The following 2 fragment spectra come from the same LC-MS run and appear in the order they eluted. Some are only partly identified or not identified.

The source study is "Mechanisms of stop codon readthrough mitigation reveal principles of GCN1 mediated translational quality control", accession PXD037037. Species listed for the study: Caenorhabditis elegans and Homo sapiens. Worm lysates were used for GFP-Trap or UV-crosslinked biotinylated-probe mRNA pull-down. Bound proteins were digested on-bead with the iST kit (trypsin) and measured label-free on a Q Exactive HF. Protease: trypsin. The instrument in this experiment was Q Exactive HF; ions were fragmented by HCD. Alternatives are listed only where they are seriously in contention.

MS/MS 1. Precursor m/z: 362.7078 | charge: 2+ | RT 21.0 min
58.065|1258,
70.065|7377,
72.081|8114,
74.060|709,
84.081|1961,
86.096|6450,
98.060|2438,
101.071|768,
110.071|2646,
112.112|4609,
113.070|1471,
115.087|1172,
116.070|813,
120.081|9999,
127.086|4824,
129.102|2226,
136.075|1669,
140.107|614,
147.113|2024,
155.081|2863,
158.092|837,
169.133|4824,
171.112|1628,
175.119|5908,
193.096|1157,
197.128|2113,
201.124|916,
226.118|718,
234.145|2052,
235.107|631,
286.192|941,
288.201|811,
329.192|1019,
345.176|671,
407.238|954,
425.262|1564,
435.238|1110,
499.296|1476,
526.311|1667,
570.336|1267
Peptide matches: {"GPAGLGPR": 0.30}
What each peak is:
70.065,imm P
86.096,imm L/I
175.119,y1
127.086,a2
155.081,b2
499.296,y5
570.336,y6
435.238,b6-18
329.192,y3
158.092,y1-17
226.118,b3

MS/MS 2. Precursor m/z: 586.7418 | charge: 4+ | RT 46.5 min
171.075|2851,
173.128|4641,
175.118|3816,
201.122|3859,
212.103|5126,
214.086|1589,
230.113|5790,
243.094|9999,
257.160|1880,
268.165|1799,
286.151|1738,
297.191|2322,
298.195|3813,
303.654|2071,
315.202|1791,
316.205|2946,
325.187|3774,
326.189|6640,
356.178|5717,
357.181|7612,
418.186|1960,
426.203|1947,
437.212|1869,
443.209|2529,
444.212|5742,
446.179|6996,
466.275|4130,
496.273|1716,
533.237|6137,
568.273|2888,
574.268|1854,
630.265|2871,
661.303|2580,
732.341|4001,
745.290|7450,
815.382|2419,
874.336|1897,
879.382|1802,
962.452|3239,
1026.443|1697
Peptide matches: {"REC[Carbamidomethyl]PSDEC[Carbamidomethyl]GAGVFM[Oxidation]ASHFDR": 0.99}
Theoretical neutral mass: 2342.9467 Da
Share of listed intensity explained: 32%
Bonds covered: 12 of 19
Protein: Ubiquitin-ribosomal protein eS31 fusion protein (RPS27A, P62979)
What each peak is:
745.290,b6
446.179,b3
732.341,y6
175.118,y1
962.452,y8-64
630.265,b5
661.303,y5
815.382,y7-64
418.186,a3
874.336,b7
437.212,y3
574.268,y4
879.382,y7
286.151,b2
1026.443,y8